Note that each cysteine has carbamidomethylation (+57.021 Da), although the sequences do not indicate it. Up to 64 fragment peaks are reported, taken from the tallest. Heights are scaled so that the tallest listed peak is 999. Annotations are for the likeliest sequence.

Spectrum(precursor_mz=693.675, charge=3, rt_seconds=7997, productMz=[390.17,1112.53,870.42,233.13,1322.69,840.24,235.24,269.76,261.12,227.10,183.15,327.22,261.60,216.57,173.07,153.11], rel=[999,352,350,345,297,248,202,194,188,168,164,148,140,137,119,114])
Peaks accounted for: -
Rank 1: none found

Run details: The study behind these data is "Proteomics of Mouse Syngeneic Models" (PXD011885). The sample was taken from Mus musculus. Ten commonly used mouse syngeneic tumor models were characterised by proteomics, alongside genomics and transcriptomics, to compare them with human tumors for immuno-oncology model selection. Cells grown in vitro and tumors grown in immunocompetent strain-matched mice were split into membrane-enriched and soluble fractions. These runs are membrane fractions, one per model. Recorded for this sample: strain: MC38; tumor type: colorectal cancer; extract: membrane-enriched fraction. Proteins were subjected to digestion with trypsin. Precursors were fragmented using HCD; instrument: Q Exactive.